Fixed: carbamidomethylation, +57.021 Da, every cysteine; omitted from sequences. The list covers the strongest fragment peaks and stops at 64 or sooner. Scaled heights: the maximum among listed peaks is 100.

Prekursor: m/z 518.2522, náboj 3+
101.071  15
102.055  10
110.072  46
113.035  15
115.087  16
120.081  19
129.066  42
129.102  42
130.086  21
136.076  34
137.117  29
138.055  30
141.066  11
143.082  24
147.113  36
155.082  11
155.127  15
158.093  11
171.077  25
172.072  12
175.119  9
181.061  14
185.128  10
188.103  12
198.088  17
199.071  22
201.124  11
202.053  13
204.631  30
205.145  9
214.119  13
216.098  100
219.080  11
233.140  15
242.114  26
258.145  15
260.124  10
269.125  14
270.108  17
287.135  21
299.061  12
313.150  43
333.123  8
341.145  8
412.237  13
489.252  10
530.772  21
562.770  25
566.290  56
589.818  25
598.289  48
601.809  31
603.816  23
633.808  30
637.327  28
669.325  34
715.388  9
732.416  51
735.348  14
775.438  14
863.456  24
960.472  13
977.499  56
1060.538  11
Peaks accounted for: 101.071 -> imm. Q; 115.087 -> int AA-CO; 120.081 -> imm. F; 129.102 -> y1-H2O; 130.086 -> y1-NH3; 143.082 -> int AA; 147.113 -> y1; 188.103 -> a2; 198.088 -> b2-H2O; 199.071 -> b2-NH3; 214.119 -> int AAA; 216.098 -> b2; 219.080 -> int AM[+15.9949]; 258.145 -> y2-NH3; 269.125 -> b3-H2O; 270.108 -> b3-NH3; 287.135 -> b3; 333.123 -> int AM[+15.9949]N; 341.145 -> b4-NH3; 489.252 -> y8 2+; 530.772 -> y9-CH4SO 2+; 562.770 -> y9 2+; 566.290 -> y10-CH4SO 2+; 598.289 -> y10 2+; 601.809 -> y11-CH4SO 2+; 633.808 -> y11 2+; 637.327 -> y12-CH4SO 2+; 669.325 -> y12 2+; 715.388 -> y6-NH3; 732.416 -> y6; 863.456 -> y7; 960.472 -> y8-NH3; 977.499 -> y8; 1060.538 -> y9-CH4SO
Proposed sequence: TNAAAM[+15.9949]NMGRPFQK
P(correct): 0.99
Alternatives: none
Mods: oxidation on M6
Chemical formula: C64H105N21O20S2
Mass error: +4.0 ppm
Share of listed intensity explained: 60%
Bonds covered: 8 of 13
From protein: La-related protein 4 (LARP4, Q71RC2)
Protein's organism: Homo sapiens
Measured neutral mass: 1551.735 Da
Residues the ladder does not order: T1-N2, G9-Q13

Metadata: The sample originates from Homo sapiens. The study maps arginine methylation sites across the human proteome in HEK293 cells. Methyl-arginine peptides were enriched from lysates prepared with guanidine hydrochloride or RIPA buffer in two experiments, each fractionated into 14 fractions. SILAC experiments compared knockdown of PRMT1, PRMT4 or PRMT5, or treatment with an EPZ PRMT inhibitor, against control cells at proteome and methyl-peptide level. Sample conditions: strain: HEK293; material: cells; method: SILAC labelling; fraction: 04. The digestion used trypsin. Fragmentation | HCD.